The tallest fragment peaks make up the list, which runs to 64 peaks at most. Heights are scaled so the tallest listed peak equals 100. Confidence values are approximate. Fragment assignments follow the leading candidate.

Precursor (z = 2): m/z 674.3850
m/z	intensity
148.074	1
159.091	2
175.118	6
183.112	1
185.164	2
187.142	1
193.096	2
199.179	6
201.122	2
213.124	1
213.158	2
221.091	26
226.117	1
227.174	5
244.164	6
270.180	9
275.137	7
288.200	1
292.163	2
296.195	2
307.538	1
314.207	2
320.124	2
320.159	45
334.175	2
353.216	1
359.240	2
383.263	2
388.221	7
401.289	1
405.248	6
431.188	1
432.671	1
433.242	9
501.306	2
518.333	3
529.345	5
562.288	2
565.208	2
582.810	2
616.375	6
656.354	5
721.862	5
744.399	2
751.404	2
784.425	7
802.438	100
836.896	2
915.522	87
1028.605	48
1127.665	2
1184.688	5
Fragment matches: y1 = 175.118, y2 = 288.200, y3 = 359.240, y5 = 529.345, y6 = 616.375, y8 = 802.438, y9 = 915.522, y10 = 1028.605, y11 = 1127.665, y12 = 1184.688, b2 = 221.091, b3 = 320.159, b4 = 433.242, y8-18 = 784.425, a2 = 193.096, a3 = 292.163, a4 = 405.248, internal VL-28 = 185.164, internal LL-28 = 199.179, internal VL = 213.158, internal LL = 227.174, internal GVL = 270.180, internal GVLL = 383.263
Leading candidate: YGVLLEGSGLALR
Confidence in the match: secure, 99%
Other contenders: none
Precursor mass error: -0.3 ppm; Intensity explained: 85%; Cleavages seen: 10 of 12; Protein's organism: Homo sapiens; Precursor neutral mass: 1346.755 Da; Termini: one end was not made by the enzyme; Order taken from the database: E6-G7, G9-L10

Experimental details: Sample from Homo sapiens. Recorded for this sample: strain: HCT116; material: cells; treatment: doxorubicin and biotin; dose: doxorubicin 1 µM; biotin 50 µM; time: 24 h; medium: McCoy's 5A with dialyzed FBS; extract: streptavidin enrichment of biotinylated proteins. The protease here was trypsin. Measurements were performed with Q Exactive as the instrument. Peaks come from MaxQuant's processed lists, in which most multiply charged fragments are given as 1+.